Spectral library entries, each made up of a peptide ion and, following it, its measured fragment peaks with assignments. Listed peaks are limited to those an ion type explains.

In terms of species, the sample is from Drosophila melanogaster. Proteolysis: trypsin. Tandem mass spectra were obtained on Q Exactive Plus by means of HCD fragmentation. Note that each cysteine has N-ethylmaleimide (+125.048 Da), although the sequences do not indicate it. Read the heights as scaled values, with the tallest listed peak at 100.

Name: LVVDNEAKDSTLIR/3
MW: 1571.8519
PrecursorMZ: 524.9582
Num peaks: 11
175.119 13 y1
185.165 81 a2
213.160 29 b2
573.809 21 y10^2+
589.367 8 y5
631.323 25 y11^2+
680.857 100 y12^2+
704.393 16 y6
730.391 17 y13^2+
832.489 10 y7
903.526 10 y8
ID confidence: 99%

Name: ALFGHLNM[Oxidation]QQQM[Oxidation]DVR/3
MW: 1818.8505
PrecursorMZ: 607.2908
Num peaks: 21
157.134 100 a2
175.119 36 y1
185.129 34 b2
274.187 58 y2
342.157 15 internal FGH
389.214 7 b4
455.240 8 internal LFGH
526.277 7 b5
536.251 17 y4
600.311 20 y5-64
664.308 36 y5
716.324 14 b12^2+
728.368 14 y6-64
744.840 7 y12^2+
753.405 11 b7
786.374 27 y13-64^2+
792.367 21 y6
809.860 20 y13-17^2+
818.371 24 y13^2+
900.439 12 b8
920.426 9 y7
ID confidence: 99%

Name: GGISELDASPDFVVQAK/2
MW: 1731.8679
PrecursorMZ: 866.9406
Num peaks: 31
120.081 9 imm F
129.103 17 y1-18
147.113 11 y1
171.113 11 internal GI
217.082 21 internal SE
218.150 15 y2
228.134 21 b3
297.156 10 b4-18
315.166 18 b4
329.182 9 y3-17
330.166 13 internal ISE
346.208 25 y3
416.213 15 a5
426.198 30 b5-18
444.209 19 b5
445.193 10 internal SELD
445.277 29 y4
529.299 15 a6
539.283 11 b6-18
544.346 10 y5
557.292 9 b6
691.414 12 y6
743.354 9 b8
812.378 9 b9-18
830.390 9 b9
903.493 100 y8
990.525 74 y9
1061.564 44 y10
1176.590 79 y11
1289.675 42 y12
1418.715 12 y13
ID confidence: 99%